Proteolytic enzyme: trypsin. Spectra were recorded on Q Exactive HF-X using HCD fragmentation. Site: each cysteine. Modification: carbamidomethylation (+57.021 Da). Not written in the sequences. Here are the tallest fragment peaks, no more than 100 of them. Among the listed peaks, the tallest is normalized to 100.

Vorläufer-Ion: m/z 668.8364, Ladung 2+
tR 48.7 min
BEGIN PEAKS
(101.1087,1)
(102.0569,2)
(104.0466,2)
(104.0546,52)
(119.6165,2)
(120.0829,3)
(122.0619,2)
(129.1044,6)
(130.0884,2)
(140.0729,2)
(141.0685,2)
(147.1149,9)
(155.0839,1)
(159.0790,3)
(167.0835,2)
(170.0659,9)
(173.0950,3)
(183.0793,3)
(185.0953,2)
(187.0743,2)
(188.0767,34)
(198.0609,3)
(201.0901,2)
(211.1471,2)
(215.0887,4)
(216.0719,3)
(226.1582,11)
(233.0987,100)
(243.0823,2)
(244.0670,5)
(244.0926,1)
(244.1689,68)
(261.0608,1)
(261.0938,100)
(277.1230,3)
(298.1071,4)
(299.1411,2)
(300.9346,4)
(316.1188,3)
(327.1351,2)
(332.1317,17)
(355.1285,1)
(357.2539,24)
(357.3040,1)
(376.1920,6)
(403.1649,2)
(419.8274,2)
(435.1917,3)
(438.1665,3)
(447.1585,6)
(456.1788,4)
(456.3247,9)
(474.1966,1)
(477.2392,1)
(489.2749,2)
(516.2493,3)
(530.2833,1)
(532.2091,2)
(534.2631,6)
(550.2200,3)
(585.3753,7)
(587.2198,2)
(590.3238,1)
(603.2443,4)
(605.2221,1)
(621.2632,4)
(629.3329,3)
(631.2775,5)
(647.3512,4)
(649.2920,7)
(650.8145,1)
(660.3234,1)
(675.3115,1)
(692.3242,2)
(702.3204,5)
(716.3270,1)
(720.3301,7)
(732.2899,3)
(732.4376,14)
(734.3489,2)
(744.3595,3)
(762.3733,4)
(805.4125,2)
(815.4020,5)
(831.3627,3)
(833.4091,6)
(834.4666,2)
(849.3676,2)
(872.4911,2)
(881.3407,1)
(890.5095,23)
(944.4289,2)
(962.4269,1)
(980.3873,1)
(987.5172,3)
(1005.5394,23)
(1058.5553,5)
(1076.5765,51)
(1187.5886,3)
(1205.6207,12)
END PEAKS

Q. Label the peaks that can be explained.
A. 147.11 = y1 +K, 244.17 = y2 +P, 357.25 = y3 +L, 456.32 = y4 +V, 732.44 = y6 +FE, 890.51 = y8 +GT, 1005.54 = y9 +D, 1076.58 = y10 +A, 1205.62 = y11 +E, 261.09 = b2 +ME, 332.13 = b3 +A, 447.16 = b4 +D, 881.34 = b8, 129.10 = y1-18, 130.09 = y1-17, 226.16 = y2-18, 872.49 = y8-18, 1058.56 = y10-18, 530.28 = y10-17^2+, 243.08 = b2-18, 587.22 = b6-18, 233.10 = a2, 660.32 = precursor-17^2+, 141.07 = internal-GT-18, 159.08 = internal-GT, 173.10 = internal-EA-28, 183.08 = internal-EA-18, 187.07 = internal-AD, 201.09 = internal-EA, 211.15 = internal-LP, 277.12 = internal-FE, 298.11 = internal-EAD-18, 316.12 = internal-EAD, 376.19 = internal-FEV, 435.19 = internal-GTFE, 477.24 = internal-TFEV, 489.27 = internal-FEVL, 101.11 = immonium K, 102.06 = immonium E, 104.05 = immonium M, 120.08 = immonium F

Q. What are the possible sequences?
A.
- MEADGTFEVLPK (0.99)

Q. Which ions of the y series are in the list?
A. y1, y2, y3, y4, y6, y8, y9, y10 and y11.

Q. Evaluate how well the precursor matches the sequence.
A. With a calculated m/z of 668.8263, the error comes to +15.1 ppm.

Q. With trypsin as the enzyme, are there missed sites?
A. Count: 0.